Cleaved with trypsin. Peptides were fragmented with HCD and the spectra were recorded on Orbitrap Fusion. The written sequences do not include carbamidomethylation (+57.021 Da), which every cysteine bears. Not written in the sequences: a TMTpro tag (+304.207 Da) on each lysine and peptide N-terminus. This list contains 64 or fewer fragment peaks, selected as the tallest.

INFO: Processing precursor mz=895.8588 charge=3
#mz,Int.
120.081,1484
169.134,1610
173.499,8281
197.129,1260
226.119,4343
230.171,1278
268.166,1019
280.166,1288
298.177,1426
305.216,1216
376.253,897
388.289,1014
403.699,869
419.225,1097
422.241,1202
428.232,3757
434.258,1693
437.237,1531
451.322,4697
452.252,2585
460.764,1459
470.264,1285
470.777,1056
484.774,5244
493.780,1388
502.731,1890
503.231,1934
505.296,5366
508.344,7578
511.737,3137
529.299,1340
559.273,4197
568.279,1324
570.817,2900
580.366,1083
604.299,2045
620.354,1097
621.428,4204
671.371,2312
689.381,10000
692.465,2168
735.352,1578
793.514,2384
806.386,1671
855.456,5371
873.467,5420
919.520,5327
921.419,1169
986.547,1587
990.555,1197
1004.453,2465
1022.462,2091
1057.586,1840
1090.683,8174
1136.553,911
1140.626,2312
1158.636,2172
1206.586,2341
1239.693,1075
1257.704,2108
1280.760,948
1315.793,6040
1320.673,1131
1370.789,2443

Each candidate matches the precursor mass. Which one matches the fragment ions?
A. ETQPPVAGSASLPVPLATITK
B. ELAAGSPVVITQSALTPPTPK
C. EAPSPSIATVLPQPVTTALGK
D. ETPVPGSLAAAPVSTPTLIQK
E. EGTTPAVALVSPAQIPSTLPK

C, peptide EAPSPSIATVLPQPVTTALGK. Totals of matched b and y ions: 2 for A, 2 for B, 16 for C, 3 for D and 2 for E.

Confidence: secure, 99%
Assigned peaks: 689.381 is b4 | 1090.683 is y8 | 508.344 is y2 | 1315.793 is y10 | 873.467 is b6 | 855.456 is b6-18 | 505.296 is b2 | 451.322 is y1 | 226.119 is int. PQ | 621.428 is y3 | 1370.789 is b11 | 793.514 is y5 | 671.371 is b4-18 | 1140.626 is b9-18 | 1158.636 is b9 | 692.465 is y4 | 1257.704 is b10 | 1057.586 is b8 | 434.258 is b1 | 169.134 is int. PV-28 | 986.547 is b7 | 298.177 is int. PSI | 280.166 is int. PSI-18 | 470.264 is int. PSIAT | 197.129 is int. PV | 305.216 is cleaved tag | 422.241 is int. PQPV | 1239.693 is b10-18